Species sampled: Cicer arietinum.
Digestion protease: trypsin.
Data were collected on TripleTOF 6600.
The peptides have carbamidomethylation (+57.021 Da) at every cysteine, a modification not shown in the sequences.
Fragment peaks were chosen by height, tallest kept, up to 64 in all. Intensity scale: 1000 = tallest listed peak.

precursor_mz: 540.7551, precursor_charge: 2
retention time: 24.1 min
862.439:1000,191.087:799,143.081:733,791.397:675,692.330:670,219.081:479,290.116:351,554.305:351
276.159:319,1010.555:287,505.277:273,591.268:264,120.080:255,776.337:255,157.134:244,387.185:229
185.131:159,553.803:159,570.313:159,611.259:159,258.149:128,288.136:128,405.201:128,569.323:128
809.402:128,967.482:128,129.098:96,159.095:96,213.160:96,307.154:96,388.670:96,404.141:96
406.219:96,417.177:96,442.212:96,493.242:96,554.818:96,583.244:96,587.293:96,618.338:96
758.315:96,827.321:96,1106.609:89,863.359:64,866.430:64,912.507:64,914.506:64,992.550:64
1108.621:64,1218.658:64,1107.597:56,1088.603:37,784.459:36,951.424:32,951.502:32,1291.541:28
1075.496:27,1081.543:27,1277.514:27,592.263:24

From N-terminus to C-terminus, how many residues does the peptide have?
It contains 9 residues.

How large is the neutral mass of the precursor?
Mass (neutral) 1079.496 Da, computed as (m/z − 1.00728) × 2.

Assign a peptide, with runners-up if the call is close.
SMAVTWEEK, confident

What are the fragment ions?
ion	m/z
imm W	159.095
a2	191.087
b2	219.081
y2-H2O	258.149
y2	276.159
internal TW	288.136
b3	290.116
y3-H2O	387.185
y3	405.201
internal TWE	417.177
y5	692.330
y6	791.397
y7	862.439